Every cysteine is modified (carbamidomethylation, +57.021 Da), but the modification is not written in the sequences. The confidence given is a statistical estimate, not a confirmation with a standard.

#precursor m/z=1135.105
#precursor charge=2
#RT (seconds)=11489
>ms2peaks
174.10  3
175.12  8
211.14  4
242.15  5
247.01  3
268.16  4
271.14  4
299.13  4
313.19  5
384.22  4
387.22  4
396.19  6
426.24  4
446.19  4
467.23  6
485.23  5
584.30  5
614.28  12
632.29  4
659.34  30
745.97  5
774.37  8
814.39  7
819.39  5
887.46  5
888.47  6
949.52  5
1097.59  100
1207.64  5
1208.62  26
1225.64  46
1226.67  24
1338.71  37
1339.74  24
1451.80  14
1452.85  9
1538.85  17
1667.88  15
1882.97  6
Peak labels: 175.12 y1, 659.34 y5, 774.37 y6, 887.46 y7, 1097.59 y9, 1225.64 y10, 1338.71 y11, 1451.80 y12, 1538.85 y13, 1667.88 y14, 1882.97 y17, 387.22 b4, 1207.64 y10-H2O, 1208.62 y10-NH3, 268.16 b3-H2O, 426.24 b5-H2O, 584.30 b7-H2O, 211.14 int. PL, 242.15 int. IQ, 485.23 int. NQLE
Peptide call: VSVTGSAESLIQPLLDNQLER, probability 99%
Chemical formula: C97H165N27O35 | Bonds covered: 11 of 20 | Precursor neutral mass: 2268.195 Da | Residues the ladder does not order: V1-T4, G5-A7, P13-L14, N17-E20

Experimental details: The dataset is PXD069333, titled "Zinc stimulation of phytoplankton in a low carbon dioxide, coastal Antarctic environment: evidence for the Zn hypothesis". Sample details: organism: marine phytoplankton community (marine metagenome); material: seawater particulate biomass on GFF filter; setting: coastal Antarctic surface ocean, shipboard incubation. Digestion enzyme: trypsin. Instrument: Orbitrap Fusion.